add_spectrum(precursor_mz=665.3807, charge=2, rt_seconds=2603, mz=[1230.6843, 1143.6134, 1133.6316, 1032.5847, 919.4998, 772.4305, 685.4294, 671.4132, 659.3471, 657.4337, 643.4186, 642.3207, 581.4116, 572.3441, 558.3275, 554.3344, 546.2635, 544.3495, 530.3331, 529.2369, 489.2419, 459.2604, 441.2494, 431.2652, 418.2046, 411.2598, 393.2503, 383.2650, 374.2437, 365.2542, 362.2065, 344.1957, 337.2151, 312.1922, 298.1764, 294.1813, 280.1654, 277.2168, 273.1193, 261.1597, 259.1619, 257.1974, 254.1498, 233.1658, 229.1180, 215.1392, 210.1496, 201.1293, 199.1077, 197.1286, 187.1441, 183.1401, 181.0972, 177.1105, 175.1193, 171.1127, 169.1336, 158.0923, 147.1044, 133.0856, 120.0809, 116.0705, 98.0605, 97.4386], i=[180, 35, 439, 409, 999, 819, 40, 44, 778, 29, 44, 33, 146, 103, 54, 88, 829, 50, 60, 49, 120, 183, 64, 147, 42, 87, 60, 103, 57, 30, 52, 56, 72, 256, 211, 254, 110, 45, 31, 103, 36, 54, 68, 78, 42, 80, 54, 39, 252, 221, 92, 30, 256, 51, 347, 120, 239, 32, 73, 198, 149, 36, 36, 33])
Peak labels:
  919.4998 y8
  546.2635 y5
  772.4305 y7
  659.3471 y6
  1133.6316 y10
  1032.5847 y9
  175.1193 y1
  312.1922 PTL internal
  181.0972 PT-H2O internal
  294.1813 PTL-H2O internal
  199.1077 PT internal
  169.1336 a2
  197.1286 b2
  298.1764 b3
  459.2604 PTLF internal
  1230.6843 y11
  120.0809 imm(F)
  431.2652 FLLG internal
  171.1127 LG internal
  489.2419 y4
  280.1654 b3-H2O
  261.1597 LF internal
  572.3441 PTLFL internal
  383.2650 a4
  187.1441 TL-CO internal
  411.2598 b4
  215.1392 TL internal
  233.1658 LF-CO internal
  393.2503 b4-H2O
  530.3331 a5
  374.2437 LFL internal
  344.1957 TLF-H2O internal
  558.3275 b5
  362.2065 TLF internal
  529.2369 y5-NH3
  671.4132 b6
  643.4186 a6
  418.2046 y3
  685.4294 PTLFLL internal
  642.3207 y6-NH3
  158.0923 y1-NH3
  273.1193 y2-NH3
Candidate: VPTLFLLGAQDR
Certainty: 99%
Alternatives: -
Molecular formula: C61H100N16O17 | Calculated mass: 1328.7452 Da | Mass error: +1.2 ppm | Cleavages seen: 10 of 11 | Precursor neutral mass: 1328.747 Da | Order not fixed by the main ion series: Q10-D11

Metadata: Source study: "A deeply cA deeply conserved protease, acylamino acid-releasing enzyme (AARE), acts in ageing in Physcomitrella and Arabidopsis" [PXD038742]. The sample: organism: Physcomitrella patens. Digested with trypsin. Instrument: Q Exactive.